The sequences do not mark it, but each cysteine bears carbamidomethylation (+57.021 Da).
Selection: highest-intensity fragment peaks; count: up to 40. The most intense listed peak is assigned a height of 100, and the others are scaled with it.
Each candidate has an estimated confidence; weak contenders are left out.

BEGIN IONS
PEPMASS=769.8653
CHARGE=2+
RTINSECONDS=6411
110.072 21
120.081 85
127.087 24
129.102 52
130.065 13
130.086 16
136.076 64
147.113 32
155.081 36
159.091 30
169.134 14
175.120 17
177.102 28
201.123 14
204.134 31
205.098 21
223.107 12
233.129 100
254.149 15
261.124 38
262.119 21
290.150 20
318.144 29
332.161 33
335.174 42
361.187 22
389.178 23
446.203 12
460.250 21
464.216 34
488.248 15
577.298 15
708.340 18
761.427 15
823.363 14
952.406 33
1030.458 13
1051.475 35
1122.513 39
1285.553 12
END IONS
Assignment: VGPYAVEDMIEMGK (99%)
Mass error: +0.3 ppm
Matched intensity: 67%
Bond coverage: 11 of 13
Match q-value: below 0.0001
From protein: Porphobilinogen deaminase, chloroplastic (LOC100779132, C6TEP8)
Position in protein: 326-339
Protein's organism: Glycine max
Measured neutral mass: 1537.716 Da
Residues whose order the peaks leave open: V1-P3
Fragment assignments: 127.087 -> internal-GP-CO; 129.102 -> a2; 130.086 -> y1-NH3; 136.076 -> imm. Y; 147.113 -> y1; 155.081 -> internal-GP; 204.134 -> y2; 233.129 -> internal-PY-CO; 254.149 -> b3; 261.124 -> internal-PY; 318.144 -> y3-NH3; 332.161 -> internal-PYA; 335.174 -> y3; 389.178 -> internal-GPYA; 446.203 -> y4-H2O; 464.216 -> y4; 488.248 -> b5; 577.298 -> y5; 708.340 -> y6; 823.363 -> y7; 952.406 -> y8; 1051.475 -> y9; 1122.513 -> y10

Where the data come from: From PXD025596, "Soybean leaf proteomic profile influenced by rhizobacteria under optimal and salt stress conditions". In terms of species, the sample is from Glycine max. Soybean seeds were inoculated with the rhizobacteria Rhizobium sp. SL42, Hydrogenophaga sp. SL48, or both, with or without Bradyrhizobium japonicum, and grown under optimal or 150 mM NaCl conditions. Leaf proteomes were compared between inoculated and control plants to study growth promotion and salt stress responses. Sample conditions: material: leaf; setting: growth chamber, vermiculite; time: 28 days after planting. The digesting enzyme was trypsin. The measurements were made on Q Exactive HF.